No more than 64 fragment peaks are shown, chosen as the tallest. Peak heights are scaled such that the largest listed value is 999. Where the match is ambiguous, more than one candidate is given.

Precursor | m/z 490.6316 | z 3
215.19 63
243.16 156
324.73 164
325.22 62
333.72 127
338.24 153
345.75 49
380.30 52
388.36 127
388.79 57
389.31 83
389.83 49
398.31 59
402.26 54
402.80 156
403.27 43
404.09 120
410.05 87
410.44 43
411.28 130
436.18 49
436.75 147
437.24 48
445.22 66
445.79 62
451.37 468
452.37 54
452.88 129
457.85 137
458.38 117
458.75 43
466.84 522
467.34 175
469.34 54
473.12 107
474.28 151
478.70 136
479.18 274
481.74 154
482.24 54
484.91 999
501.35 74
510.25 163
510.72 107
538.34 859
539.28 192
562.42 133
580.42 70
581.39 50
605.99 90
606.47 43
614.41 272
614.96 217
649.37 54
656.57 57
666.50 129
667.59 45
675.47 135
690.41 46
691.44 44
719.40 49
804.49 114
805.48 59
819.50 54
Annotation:
| m/z | ion |
|---|---|
| 451.37 | y1 +K(tmtpro) |
| 538.34 | y2 +S |
| 666.50 | y3 +Q |
| 333.72 | y3++ |
| 398.31 | y4++ +E |
| 614.41 | y5++ +K(tmtpro) |
| 243.16 | b2 +IE |
| 675.47 | b3 +K(tmtpro) |
| 338.24 | b3++ |
| 804.49 | b4 +E |
| 402.80 | b4++ |
| 466.84 | b5++ +Q |
| 510.25 | b6++ +S |
| 649.37 | y3-NH3 |
| 457.85 | b5-H2O++ |
| 215.19 | a2 |
| 484.91 | parent-H2O+++ |
| 452.37 | y1 isotope |
| 539.28 | y2 isotope |
| 667.59 | y3 isotope |
| 805.48 | b4 isotope |
Matches:
1. IEK(tmtpro)EQSK(tmtpro) [good, 95%]
Modified residues: a TMTpro tag on K3 and a TMTpro tag on K7
Calculated mass: 1468.8746 Da
Precursor error: -1.1 ppm
Matched intensity: 56%
Bonds covered: 5 of 6
Residues the ladder does not order: I1-E2

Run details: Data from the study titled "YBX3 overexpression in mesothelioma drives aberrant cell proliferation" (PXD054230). Biological source: Homo sapiens. Cleaved with trypsin. How were the spectra acquired? On Orbitrap Fusion Lumos, using CID. Fragment tolerance: 0.5 m/z.